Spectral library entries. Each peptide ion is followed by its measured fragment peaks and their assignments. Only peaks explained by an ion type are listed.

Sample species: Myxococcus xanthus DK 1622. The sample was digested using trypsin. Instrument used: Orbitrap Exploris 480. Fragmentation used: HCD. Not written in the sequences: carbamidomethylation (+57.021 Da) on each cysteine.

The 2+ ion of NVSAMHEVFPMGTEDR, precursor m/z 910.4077
1606.690|23% <y14>
1531.663|4% <b14 M+1>
1530.653|4% <b14>
1448.623|19% <y12>
1317.588|63% <y11>
1180.532|66% <y10>
1051.489|56% <y9>
1015.466|43% <b9>
998.444|5% <b9-17>
952.420|75% <y8>
935.397|4% <y8-17>
901.899|52% <precursor-17^2>
901.408|23% <precursor-18^2>
868.398|44% <b8>
853.386|11% <y15^2>
805.352|100% <y7>
803.852|52% <y14^2>
794.846|5% <y14-18^2>
769.330|43% <b7>
760.335|10% <y13^2>
751.320|4% <b7-18>
741.331|7% <a7>
724.828|11% <y12^2>
708.290|4% <y6>
659.299|35% <y11^2>
640.287|27% <b6>
612.290|11% <a6>
577.254|10% <y5>
503.230|10% <b5>
486.200|3% <b5-17>
372.188|12% <b4>
366.174|5% <int HEV>
354.178|31% <b4-18>
301.149|5% <b3>
290.147|13% <y2>
283.138|8% <b3-18>
269.105|3% <int MH>
267.106|9% <int HE>
ID confidence: near certain

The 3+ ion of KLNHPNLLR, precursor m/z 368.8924
749.441|8% <y6>
612.383|85% <y5>
595.358|5% <y5-17>
515.331|54% <y4>
498.304|10% <y4-17>
493.289|26% <b4>
488.789|36% <y8^2>
480.276|19% <y8-17^2>
476.264|18% <b4-17>
465.293|10% <a4>
432.246|17% <y7^2>
423.735|6% <y7-17^2>
401.288|22% <y3>
375.225|21% <y6^2>
365.194|16% <int LNH>
363.218|56% <precursor-17^3>
344.184|7% <b6-17^2>
339.204|17% <b3-17>
306.695|100% <y5^2>
298.182|20% <y5-17^2>
288.204|14% <y2>
252.109|17% <int NH>
ID confidence: near certain

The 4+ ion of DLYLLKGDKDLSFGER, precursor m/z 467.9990
1123.538|17% <y10>
823.403|17% <y7>
739.402|19% <y13^2>
682.862|65% <y12^2>
626.318|66% <y11^2>
617.317|10% <y11-18^2>
595.284|93% <y5>
562.271|35% <y10^2>
547.628|100% <y14^3>
508.250|70% <y4>
493.607|22% <y13^3 M+1>
493.275|20% <y13^3>
455.576|19% <y12^3>
392.187|11% <b3>
361.181|71% <y3>
346.174|16% <y6-17^2>
287.139|12% <y2-17>
ID confidence: near certain

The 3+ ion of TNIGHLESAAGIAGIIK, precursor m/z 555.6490
1142.684|10% <y12>
1051.521|22% <b11>
1034.487|6% <b11-17>
1029.598|13% <y11>
994.501|5% <b10>
923.459|21% <b9>
905.444|16% <b9-18>
900.552|16% <y10>
852.420|15% <b8>
835.400|11% <b8-17>
834.410|14% <b8-18>
813.518|13% <y9>
782.948|9% <y16^2 M+1>
782.446|8% <y16^2>
765.393|13% <b7>
742.482|52% <y8>
725.426|24% <y15^2>
671.445|100% <y7>
668.883|18% <y14^2>
654.420|18% <y7-17>
640.371|8% <y13^2>
636.344|7% <b6>
619.317|7% <b6-17>
614.423|18% <y6>
523.264|9% <b5>
501.340|73% <y5>
462.234|4% <b9^2>
453.723|6% <b9-17^2>
453.228|8% <b9-18^2>
437.214|7% <int GHLE>
430.302|25% <y4>
426.715|7% <b8^2>
417.710|9% <b8-18^2>
383.198|5% <b7^2>
355.232|6% <int IAGI>
308.171|13% <int IGH>
307.716|5% <y6^2>
299.171|8% <int GIAG>
260.197|22% <y2>
ID confidence: near certain